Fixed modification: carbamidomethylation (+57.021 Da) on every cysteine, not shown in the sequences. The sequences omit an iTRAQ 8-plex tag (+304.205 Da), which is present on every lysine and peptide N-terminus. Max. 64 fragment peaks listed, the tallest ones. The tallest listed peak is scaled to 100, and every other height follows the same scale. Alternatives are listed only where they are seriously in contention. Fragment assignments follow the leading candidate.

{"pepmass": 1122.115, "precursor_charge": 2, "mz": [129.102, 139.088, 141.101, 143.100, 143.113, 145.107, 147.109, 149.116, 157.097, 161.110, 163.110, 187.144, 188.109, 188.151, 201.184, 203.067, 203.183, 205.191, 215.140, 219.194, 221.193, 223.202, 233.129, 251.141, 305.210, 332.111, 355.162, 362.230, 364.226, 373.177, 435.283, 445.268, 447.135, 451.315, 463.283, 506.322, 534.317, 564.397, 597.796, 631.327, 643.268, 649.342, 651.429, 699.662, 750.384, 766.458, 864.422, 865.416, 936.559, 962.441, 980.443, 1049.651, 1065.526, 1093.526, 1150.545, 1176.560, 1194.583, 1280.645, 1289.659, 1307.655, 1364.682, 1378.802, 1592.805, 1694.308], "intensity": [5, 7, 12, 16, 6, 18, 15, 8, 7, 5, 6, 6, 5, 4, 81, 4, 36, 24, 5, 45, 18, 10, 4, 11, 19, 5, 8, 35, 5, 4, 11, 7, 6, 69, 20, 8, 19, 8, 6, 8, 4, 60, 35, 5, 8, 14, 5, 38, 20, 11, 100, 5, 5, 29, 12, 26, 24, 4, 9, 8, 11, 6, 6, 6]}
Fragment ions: y1 (451.315); y2 (564.397); y3 (651.429); y4 (766.458); y6 (936.559); y7 (1049.651); y10 (1378.802); b1 (362.230); b2 (463.283); b3 (534.317); b4 (649.342); b5 (750.384); b6 (865.416); b7 (980.443); b8 (1093.526); b9 (1194.583); b10 (1307.655); b11 (1364.682); b13 (1592.805); b2-H2O (445.268); b4-H2O (631.327); b7-H2O (962.441); b9-H2O (1176.560); b10-H2O (1289.659); a2 (435.283); a3 (506.322); a8 (1065.526); int IT-CO (187.144); int DS (203.067); int IT (215.140); int DTDD (447.135); intact tag (305.210)
Ranked matches:
* GTADTDDITIGLDSIK: 0.99
Mods: only the fixed ones | Bond coverage: 15 of 15 | Taxon: Phaeodactylum tricornutum | Residues the ladder does not order: none

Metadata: The origin of the sample is Phaeodactylum tricornutum. The sample: material: cells. The protease used was trypsin. The peptides were measured on LTQ Orbitrap Velos.